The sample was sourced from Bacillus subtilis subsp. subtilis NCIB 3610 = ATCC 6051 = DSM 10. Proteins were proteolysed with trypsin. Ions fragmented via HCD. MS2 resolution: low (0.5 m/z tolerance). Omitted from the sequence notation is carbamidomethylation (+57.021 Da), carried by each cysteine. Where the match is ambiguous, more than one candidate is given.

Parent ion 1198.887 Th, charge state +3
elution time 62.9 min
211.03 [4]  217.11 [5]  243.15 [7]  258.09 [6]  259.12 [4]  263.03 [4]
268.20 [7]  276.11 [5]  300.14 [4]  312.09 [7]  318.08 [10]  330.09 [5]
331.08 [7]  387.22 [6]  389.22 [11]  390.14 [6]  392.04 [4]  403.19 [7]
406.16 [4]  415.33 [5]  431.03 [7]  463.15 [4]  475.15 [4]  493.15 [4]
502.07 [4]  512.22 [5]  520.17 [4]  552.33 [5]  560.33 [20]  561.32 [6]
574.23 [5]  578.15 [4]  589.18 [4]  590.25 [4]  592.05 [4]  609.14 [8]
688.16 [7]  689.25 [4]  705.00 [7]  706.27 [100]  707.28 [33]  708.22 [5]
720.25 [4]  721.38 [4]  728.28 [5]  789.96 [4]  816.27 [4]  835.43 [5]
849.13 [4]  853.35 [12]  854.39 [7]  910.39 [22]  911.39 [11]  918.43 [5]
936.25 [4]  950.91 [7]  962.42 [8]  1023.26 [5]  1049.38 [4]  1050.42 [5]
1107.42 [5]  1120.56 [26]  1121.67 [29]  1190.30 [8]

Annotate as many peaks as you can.
243.15 [b2]; 258.09 [y2-H2O]; 276.11 [y2]; 312.09 [b3-H2O]; 330.09 [b3]; 389.22 [y3]; 552.33 [y4]; 590.25 [b5]; 609.14 [y5]; 706.27 [y6]; 707.28 [y6 isotope]; 816.27 [b7-H2O]; 835.43 [y7-H2O]; 853.35 [y7]; 854.39 [y7 isotope]; 910.39 [y8]; 911.39 [y8 isotope]; 950.91 [b16²⁺]; 962.42 [b8]; 1049.38 [b9]; 1120.56 [y10]

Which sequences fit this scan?
  IESLM[+15.9949]DEQSFEEFNQGMLSENPLGFPGYLEK	0.98

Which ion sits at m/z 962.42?
The ion at m/z 962.42 is b8, corresponding to the first 8 residues (IESLMDEQ), charge 1+.